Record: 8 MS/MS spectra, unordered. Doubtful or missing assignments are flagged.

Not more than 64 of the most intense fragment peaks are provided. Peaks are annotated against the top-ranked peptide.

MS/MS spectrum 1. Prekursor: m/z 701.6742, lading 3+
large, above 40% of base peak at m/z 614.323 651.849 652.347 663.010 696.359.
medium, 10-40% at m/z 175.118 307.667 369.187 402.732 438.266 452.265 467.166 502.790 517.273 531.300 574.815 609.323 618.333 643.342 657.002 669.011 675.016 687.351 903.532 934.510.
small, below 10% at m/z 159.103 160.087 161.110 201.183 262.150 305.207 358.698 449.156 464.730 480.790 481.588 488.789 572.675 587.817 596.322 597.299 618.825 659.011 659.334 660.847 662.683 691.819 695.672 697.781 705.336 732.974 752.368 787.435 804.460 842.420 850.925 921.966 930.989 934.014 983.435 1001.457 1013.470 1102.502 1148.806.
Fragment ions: 175.12 [y1]; 517.27 [y5]; 614.32 [y6]; 307.67 [y6 2+]; 804.46 [b5]; 402.73 [b5 2+]; 903.53 [b6]; 452.27 [b6 2+]; 502.79 [b7 2+]; 531.30 [b8 2+]; 574.82 [b9 2+]; 618.33 [b10 2+]; 596.32 [y6-H2O]; 597.30 [y6-NH3]; 1001.46 [y11-H3PO4]; 1102.50 [y12-H3PO4]; 358.70 [b4-NH3 2+]; 787.44 [b5-NH3]; 609.32 [b10-H2O 2+]; 696.36 [b12-H3PO4 2+]; 669.01 [p-H3PO4 3+]; 695.67 [p-H2O 3+]
Match: [iTRAQ8plex]-SRQGAVTGSSSS[Phospho]PPSTGR
Confidence in the match: fairly high
Lower-ranked matches: [iTRAQ8plex]-SRQGAVTGSSS[Phospho]SPPSTGR (very low)
The fragments leave the site open.
Precursor error: -2.5 ppm
Share of listed intensity explained: 44%

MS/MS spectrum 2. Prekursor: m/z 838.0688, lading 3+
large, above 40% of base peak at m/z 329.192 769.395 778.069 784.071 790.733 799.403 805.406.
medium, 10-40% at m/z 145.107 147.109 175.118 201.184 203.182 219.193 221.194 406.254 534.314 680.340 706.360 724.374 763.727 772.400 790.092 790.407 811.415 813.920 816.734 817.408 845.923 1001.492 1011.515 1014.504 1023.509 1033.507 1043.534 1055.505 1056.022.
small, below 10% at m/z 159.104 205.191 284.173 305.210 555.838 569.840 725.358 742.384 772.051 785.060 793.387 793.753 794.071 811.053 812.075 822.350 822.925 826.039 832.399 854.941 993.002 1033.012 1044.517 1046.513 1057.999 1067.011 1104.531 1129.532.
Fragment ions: 175.12 [y1]; 329.19 [y3]; 822.35 [y8]; 406.25 [b1]; 534.31 [b2]; 706.36 [b4]; 569.84 [b5 2+]; 845.92 [b11 2+]; 724.37 [y8-H3PO4]; 811.42 [y9-H3PO4]; 1129.53 [y13-H3PO4]; 854.94 [y15-H3PO4 2+]; 1043.53 [b16-H3PO4 2+]; 805.41 [p-H3PO4 3+]; 816.73 [p-CH4SO 3+]; 832.40 [p-NH3 3+]; 305.21 [tag ion]
Match: [iTRAQ8plex]-TQGDK[iTRAQ8plex]M[Oxidation]GSSSSPGATS[Phospho]PGR
Confidence in the match: medium
Lower-ranked matches: [iTRAQ8plex]-TQGDK[iTRAQ8plex]M[Oxidation]GSSSS[Phospho]PGATSPGR (very low); [iTRAQ8plex]-TQGDK[iTRAQ8plex]M[Oxidation]GSSSSPGAT[Phospho]SPGR (very low)
The fragments leave the site open.

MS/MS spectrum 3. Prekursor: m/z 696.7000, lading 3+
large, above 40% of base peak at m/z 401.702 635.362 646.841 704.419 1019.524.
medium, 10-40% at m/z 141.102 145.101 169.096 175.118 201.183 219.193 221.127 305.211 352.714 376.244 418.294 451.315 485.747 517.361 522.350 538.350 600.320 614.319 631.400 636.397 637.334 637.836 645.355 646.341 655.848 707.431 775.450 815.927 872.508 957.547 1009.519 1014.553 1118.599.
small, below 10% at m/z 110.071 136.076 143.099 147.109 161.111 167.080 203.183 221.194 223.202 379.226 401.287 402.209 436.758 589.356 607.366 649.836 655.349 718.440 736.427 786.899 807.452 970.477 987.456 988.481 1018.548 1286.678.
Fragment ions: 451.32 [y1]; 538.35 [y2]; 401.70 [y4 2+]; 970.48 [y6]; 485.75 [y6 2+]; 418.29 [b1]; 517.36 [b2]; 631.40 [b3]; 718.44 [b4]; 775.45 [b5]; 1019.52 [b7]; 1118.60 [b8]; 1286.68 [b10]; 607.37 [y3-H3PO4]; 704.42 [y4-H3PO4]; 352.71 [y4-H3PO4 2+]; 872.51 [y6-H3PO4]; 436.76 [y6-H3PO4 2+]; 786.90 [y13-H3PO4 2+]; 141.10 [internal PA-CO]; 169.10 [internal PA]; 305.21 [tag ion]
Match: [iTRAQ8plex]-LVNSGEDVPAPS[Phospho]SK[iTRAQ8plex]
Confidence in the match: fairly high
Precursor error: +1.0 ppm
Share of listed intensity explained: 45%

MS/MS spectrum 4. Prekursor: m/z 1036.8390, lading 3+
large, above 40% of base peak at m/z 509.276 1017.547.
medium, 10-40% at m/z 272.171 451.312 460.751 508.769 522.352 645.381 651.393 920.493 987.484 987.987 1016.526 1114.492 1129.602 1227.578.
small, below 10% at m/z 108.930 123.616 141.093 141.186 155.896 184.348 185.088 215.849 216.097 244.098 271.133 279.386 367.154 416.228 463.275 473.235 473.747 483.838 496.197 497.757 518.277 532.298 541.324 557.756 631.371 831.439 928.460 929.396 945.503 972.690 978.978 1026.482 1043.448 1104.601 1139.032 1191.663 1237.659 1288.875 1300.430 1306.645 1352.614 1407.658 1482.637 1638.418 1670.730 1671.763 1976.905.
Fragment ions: 451.31 [y1]; 522.35 [y2]; 651.39 [y3]; 920.49 [y6]; 460.75 [y6 2+]; 1017.55 [y7]; 509.28 [y7 2+]; 1104.60 [y8]; 1306.65 [y10]; 1407.66 [y11]; 463.28 [b2]; 1043.45 [b7]; 1114.49 [b8]; 1227.58 [b9]; 532.30 [b3-H3PO4]; 645.38 [b4-H3PO4]; 831.44 [b6-H3PO4]; 945.50 [b7-H3PO4]; 1016.53 [b8-H3PO4]; 1129.60 [b9-H3PO4]; 216.10 [internal TN]; 496.20 [internal PPGDE]
Match: [iTRAQ8plex]-SAS[Phospho]IGENAIGTTTNTDSSPPGDEAK[iTRAQ8plex]
Confidence in the match: medium
Lower-ranked matches: [iTRAQ8plex]-S[Phospho]ASIGENAIGTTTNTDSSPPGDEAK[iTRAQ8plex] (very low)
The fragments leave the site open.

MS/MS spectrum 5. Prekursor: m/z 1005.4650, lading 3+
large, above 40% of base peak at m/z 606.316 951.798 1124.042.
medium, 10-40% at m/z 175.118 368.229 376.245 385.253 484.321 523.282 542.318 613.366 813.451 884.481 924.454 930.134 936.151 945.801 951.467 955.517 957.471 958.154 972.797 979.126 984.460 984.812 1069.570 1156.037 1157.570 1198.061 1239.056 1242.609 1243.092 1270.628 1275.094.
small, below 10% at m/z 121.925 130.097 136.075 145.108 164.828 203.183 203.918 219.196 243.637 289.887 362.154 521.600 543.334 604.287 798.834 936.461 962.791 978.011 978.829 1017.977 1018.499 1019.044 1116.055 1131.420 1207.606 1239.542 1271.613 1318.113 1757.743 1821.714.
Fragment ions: 175.12 [y1]; 385.25 [y3]; 484.32 [y4]; 613.37 [y5]; 813.45 [y7]; 884.48 [y8]; 955.52 [y9]; 1069.57 [y10]; 1270.63 [y12]; 1156.04 [y21 2+]; 376.25 [b1]; 523.28 [b2]; 368.23 [y3-NH3]; 1124.04 [y21-CH4SO 2+]; 606.32 [b3-H3PO4]; 972.80 [p-H3PO4 3+]; 136.08 [immonium Y]
Match: [iTRAQ8plex]-AM[Oxidation]T[Phospho]PDRYM[Oxidation]GAAYNSNAAAEEVPLR
Confidence in the match: high
Precursor error: +3.8 ppm
Share of listed intensity explained: 37%

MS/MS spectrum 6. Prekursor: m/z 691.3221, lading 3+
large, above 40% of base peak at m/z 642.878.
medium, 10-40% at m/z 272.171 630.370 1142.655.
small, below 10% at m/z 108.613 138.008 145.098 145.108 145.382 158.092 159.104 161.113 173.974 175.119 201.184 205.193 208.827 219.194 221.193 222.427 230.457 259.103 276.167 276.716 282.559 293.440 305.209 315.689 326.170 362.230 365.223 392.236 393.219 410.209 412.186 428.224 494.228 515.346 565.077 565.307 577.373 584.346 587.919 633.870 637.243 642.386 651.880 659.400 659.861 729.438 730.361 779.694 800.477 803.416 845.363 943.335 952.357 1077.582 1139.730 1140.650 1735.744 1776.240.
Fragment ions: 175.12 [y1]; 272.17 [y2]; 943.34 [y8]; 515.35 [b2]; 630.37 [b3]; 729.44 [b4]; 800.48 [b5]; 158.09 [y1-NH3]; 428.22 [y4-H3PO4]; 637.24 [y5-NH3]; 845.36 [y8-H3PO4]; 259.10 [internal SGN]; 305.21 [tag ion]
Match: [iTRAQ8plex]-PLDVASGNADSSQSS[Phospho]PR
Confidence in the match: medium
Lower-ranked matches: [iTRAQ8plex]-PLDVASGNADSSQS[Phospho]SPR (very low)
The fragments leave the site open.

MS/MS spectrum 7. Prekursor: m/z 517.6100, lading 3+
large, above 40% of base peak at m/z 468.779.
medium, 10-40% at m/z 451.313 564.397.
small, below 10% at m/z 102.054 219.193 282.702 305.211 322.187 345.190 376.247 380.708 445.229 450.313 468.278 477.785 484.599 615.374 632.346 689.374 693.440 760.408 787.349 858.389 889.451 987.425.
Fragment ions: 451.31 [y1]; 564.40 [y2]; 282.70 [y2 2+]; 693.44 [y3]; 787.35 [b4]; 858.39 [b5]; 987.43 [b6]; 689.37 [b4-H3PO4]; 760.41 [b5-H3PO4]; 889.45 [b6-H3PO4]; 102.05 [immonium E]; 305.21 [tag ion]
Match: [iTRAQ8plex]-SLS[Phospho]DAELK[iTRAQ8plex]
Confidence in the match: low
Lower-ranked matches: [iTRAQ8plex]-S[Phospho]LSDAELK[iTRAQ8plex] (low)
The fragments leave the site open.

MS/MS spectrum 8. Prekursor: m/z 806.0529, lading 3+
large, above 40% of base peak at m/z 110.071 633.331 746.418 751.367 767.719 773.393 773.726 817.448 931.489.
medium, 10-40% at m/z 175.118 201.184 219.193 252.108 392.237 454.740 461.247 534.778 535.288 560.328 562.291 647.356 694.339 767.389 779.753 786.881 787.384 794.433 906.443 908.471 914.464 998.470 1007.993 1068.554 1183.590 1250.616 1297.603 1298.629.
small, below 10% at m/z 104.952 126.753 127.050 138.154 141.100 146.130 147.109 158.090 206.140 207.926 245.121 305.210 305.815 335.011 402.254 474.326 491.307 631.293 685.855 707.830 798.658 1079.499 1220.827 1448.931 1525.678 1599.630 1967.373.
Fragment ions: 175.12 [y1]; 461.25 [y4]; 562.29 [y5]; 633.33 [y6]; 746.42 [y7]; 817.45 [y8]; 931.49 [y9]; 1068.55 [y10]; 534.78 [y10 2+]; 1183.59 [y11]; 1297.60 [y12]; 392.24 [b1]; 491.31 [b2]; 158.09 [y1-NH3]; 245.12 [y2-NH3]; 914.46 [y9-NH3]; 560.33 [b3-H3PO4]; 647.36 [b4-H3PO4]; 794.43 [b5-H3PO4]; 908.47 [b6-H3PO4]; 1250.62 [b9-H3PO4]; 694.34 [b10-H3PO4 2+]; 751.37 [b11-H3PO4 2+]; 786.88 [b12-H3PO4 2+]; 773.39 [p-H3PO4 3+]; 252.11 [internal HN]; 110.07 [immonium H]; 305.21 [tag ion]; 773.73 [p-H3PO4 3+ isotope]
Match: [iTRAQ8plex]-SVS[Phospho]SFNLNDHNALATAQSR
Confidence in the match: medium
Lower-ranked matches: [iTRAQ8plex]-SVSS[Phospho]FNLNDHNALATAQSR (very low)
The fragments leave the site open.

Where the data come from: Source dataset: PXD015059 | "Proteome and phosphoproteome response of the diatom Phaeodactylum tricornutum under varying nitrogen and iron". The sample analysed here came from Phaeodactylum tricornutum. Proteins were digested with trypsin. Measurements were performed with LTQ Orbitrap Velos as the instrument.